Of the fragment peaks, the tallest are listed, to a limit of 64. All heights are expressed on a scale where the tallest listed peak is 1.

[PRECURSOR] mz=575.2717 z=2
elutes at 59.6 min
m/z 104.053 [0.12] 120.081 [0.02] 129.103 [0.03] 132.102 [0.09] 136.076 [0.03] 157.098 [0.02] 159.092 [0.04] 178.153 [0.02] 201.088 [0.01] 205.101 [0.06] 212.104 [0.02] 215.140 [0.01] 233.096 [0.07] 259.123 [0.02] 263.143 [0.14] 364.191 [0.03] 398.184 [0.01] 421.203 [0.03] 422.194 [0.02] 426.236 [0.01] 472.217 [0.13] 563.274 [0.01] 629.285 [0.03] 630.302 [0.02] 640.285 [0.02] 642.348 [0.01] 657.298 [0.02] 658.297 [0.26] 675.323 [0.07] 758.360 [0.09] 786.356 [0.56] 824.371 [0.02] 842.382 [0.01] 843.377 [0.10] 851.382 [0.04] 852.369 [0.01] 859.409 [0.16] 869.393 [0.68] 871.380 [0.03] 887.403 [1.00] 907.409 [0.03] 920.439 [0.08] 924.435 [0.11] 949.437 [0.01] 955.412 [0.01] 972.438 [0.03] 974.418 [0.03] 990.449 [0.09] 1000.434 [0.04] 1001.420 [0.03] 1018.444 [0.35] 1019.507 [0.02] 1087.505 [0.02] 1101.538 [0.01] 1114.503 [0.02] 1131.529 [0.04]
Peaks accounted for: {"imm(M)": 104.053, "y1": 132.102, "imm(W)": 159.092, "TM-28 internal": 205.101, "TM internal": 233.096, "y2": 263.143, "y3": 364.191, "b4": 472.217, "a5": 630.302, "b5-18": 640.285, "b5": 658.297, "a6": 758.360, "b6": 786.356, "a7": 859.409, "b7-18": 869.393, "b7": 887.403, "a8": 990.449, "b8-18": 1000.434, "b8-17": 1001.420, "b8": 1018.444}
ID: REGEWQTMI
Match confidence: high, 99%
Elemental formula: C49H76N14O16S; Calculated mass: 1148.5284 Da; Precursor mass error: +0.4 ppm

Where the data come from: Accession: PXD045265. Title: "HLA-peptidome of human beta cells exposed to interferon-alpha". The sample comes from Homo sapiens. Was there a digestion step? No, the peptides were measured without protease treatment. Which instrument? Q Exactive HF.